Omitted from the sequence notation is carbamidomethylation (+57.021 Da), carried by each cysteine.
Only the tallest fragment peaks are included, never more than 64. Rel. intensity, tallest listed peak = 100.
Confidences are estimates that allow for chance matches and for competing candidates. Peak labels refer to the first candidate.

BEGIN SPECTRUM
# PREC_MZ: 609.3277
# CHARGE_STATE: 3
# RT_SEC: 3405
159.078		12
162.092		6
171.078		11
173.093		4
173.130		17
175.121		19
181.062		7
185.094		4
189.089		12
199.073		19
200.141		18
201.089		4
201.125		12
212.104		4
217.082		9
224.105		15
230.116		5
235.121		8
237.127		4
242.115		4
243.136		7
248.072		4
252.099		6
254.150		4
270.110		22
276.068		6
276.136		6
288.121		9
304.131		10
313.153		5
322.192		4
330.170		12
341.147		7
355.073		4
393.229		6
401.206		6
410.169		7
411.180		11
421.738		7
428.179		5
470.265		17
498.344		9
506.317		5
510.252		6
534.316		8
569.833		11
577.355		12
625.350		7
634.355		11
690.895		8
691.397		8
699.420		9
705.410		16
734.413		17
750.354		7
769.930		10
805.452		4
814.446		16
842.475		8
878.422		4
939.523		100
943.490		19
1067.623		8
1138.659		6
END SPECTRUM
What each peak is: 175.121 is y1 +R, 322.192 is y2 +F, 393.229 is y3 +A, 506.317 is y4 +I, 577.355 is y5 +A, 705.410 is y6 +Q, 842.475 is y7 +H, 421.738 is y7 2+, 939.523 is y8 +P, 470.265 is y8 2+, 1067.623 is y9 +K, 534.316 is y9 2+, 1138.659 is y10 +A, 569.833 is y10 2+, 634.355 is y11 2+ +E, 690.895 is y12 2+ +L, 734.413 is y13 2+ +S, 769.930 is y14 2+ +A, 805.452 is y15 2+ +A, 217.082 is b2 +ES, 288.121 is b3 +A, 625.350 is y11-H2O 2+, 199.073 is b2-H2O, 270.110 is b3-H2O, 341.147 is b4-H2O, 428.179 is b5-H2O, 189.089 is a2, 159.078 is internal-SA, 173.093 is internal-EA-CO, 173.130 is internal-SL-CO, 200.141 is internal-AK, 201.089 is internal-EA, 201.125 is internal-SL, 212.104 is internal-SAA-H2O, 230.116 is internal-SAA, 235.121 is internal-PH, 243.136 is internal-LE, 330.170 is internal-SLE, 401.206 is internal-ASLE, 691.397 is y12 2+ M+1
Peptide: ESAASLEAKPHQAIAFR, very high
Precursor mass error: +7.1 ppm | Protein's organism: Bombyx mori | Precursor neutral mass: 1824.961 Da
Likely interfering peptide: DCEDSNPLIR (2+, m/z 609.78): 276.068 is b2, 498.344 is y4, 699.420 is y6, 814.446 is y7, 943.490 is y8

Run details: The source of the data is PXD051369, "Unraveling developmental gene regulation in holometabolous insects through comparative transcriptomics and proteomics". The sample material stems from Bombyx mori. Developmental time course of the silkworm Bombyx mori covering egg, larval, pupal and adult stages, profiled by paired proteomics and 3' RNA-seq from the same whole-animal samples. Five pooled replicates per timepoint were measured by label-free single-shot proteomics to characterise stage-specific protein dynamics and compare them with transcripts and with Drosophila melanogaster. Experimental condition: material: whole animal; time: egg, freshly laid (white); stage: egg. Protease for the digest: trypsin. MS/MS on Orbitrap Exploris 480, fragmentation by HCD.